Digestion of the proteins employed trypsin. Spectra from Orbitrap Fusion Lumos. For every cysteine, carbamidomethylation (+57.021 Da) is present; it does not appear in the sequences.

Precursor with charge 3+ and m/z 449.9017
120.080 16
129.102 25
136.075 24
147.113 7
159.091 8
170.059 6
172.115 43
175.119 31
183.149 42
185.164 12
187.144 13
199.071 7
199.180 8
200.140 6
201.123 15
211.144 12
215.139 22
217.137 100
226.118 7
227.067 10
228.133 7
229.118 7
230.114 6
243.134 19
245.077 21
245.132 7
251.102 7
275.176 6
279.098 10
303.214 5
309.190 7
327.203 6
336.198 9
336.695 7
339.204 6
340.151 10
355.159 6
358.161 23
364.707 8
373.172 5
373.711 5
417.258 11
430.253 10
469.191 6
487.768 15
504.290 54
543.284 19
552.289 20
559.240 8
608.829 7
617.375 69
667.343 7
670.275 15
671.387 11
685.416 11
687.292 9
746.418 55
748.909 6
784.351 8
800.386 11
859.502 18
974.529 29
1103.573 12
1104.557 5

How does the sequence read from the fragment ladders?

The precursor, m/z 449.9017 with charge state 3+, has neutral mass 1346.683 Da.

Starting from water plus a proton (19.018), the y series reads from the C-terminus:
y1 175.119: +156.101 = R
y2 303.214: +128.095 = K
y3 417.258: +114.044 = N
y4 504.290: +87.032 = S
y5 617.375: +113.085 = L/I
y6 746.418: +129.043 = E
y7 859.502: +113.084 = L/I
y8 974.529: +115.027 = D
y9 1103.573: +129.044 = E
MH+ exceeds the last y ion by 244.12, corresponding to a gap that fits F + P, or L/I + M (order open)

From these steps alone: {244.12}EDLELSNKR. L stands for leucine or isoleucine, which have the same mass.

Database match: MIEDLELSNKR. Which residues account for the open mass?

- MI: calculated 244.125, observed 244.12
Whole peptide: calculated 1346.686 Da, measured 1346.683.

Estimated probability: 0.99
Matched peaks: 175.12 [y1+]; 201.12 [internal LS]; 215.14 [internal IE-CO]; 217.14 [a2+]; 227.07 [internal ED-H2O]; 229.12 [internal DL]; 243.13 [internal IE]; 245.08 [internal ED]; 245.13 [b2+]; 303.21 [y2+]; 309.19 [y5++]; 340.15 [internal IED-H2O]; 358.16 [internal IED]; 364.71 [y6-H2O++]; 373.71 [y6++]; 417.26 [y3+]; 430.25 [y7++]; 487.77 [y8++]; 504.29 [y4+]; 543.28 [y9-H2O++]; 552.29 [y9++]; 608.83 [y10++]; 617.38 [y5+]; 746.42 [y6+]; 859.50 [y7+]; 974.53 [y8+]; 1103.57 [y9+]